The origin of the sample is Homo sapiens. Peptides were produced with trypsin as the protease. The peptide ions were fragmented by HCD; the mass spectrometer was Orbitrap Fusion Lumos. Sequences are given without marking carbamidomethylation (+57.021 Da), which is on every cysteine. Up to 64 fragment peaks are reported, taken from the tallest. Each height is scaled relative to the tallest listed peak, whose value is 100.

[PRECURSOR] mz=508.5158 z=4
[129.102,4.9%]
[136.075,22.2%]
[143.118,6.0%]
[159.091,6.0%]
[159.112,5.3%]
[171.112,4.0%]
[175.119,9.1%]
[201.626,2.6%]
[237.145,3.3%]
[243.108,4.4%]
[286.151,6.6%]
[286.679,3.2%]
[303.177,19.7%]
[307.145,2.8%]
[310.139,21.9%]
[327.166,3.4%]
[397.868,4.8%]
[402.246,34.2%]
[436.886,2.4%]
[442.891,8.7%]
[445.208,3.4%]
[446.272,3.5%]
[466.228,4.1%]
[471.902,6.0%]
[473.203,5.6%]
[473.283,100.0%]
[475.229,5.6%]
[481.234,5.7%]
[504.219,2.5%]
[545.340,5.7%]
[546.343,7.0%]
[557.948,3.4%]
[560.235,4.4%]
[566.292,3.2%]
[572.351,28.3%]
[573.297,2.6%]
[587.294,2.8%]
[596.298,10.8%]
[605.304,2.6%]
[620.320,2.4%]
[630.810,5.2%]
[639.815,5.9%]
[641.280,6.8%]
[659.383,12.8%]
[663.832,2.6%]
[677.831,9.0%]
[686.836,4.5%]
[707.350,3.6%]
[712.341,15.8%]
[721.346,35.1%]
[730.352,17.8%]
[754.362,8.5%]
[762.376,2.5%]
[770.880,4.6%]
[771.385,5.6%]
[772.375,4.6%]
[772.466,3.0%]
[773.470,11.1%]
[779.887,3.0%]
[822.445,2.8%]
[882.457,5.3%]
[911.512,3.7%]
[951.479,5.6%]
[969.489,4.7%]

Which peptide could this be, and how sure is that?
{"EGPHTHLKPPDYSVAVQR": "high"}

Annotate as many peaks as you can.
m/z 175.119: y1 +R
m/z 303.177: y2 +Q
m/z 402.246: y3 +V
m/z 201.626: y3^2
m/z 473.283: y4 +A
m/z 237.145: y4^2
m/z 572.351: y5 +V
m/z 286.679: y5^2
m/z 659.383: y6 +S
m/z 822.445: y7 +Y
m/z 566.292: y10^2 +PPD
m/z 772.375: b7
m/z 605.304: b11^2
m/z 686.836: b12^2 +Y
m/z 730.352: b13^2 +S
m/z 779.887: b14^2 +V
m/z 286.151: y2-NH3
m/z 504.219: b5-H2O
m/z 641.280: b6-H2O
m/z 754.362: b7-H2O
m/z 882.457: b8-H2O
m/z 596.298: b11-H2O^2
m/z 677.831: b12-H2O^2
m/z 721.346: b13-H2O^2
m/z 770.880: b14-H2O^2
m/z 143.118: int(VA-CO)
m/z 171.112: int(VA)
m/z 310.139: int(PPD)
m/z 473.203: int(PPDY)
m/z 560.235: int(PPDYS)
m/z 136.075: immonium Y
m/z 771.385: b14-H2O^2+i

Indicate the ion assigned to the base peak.
The ion at m/z 473.283 is y4, corresponding to the last 4 residues (AVQR), charge 1+.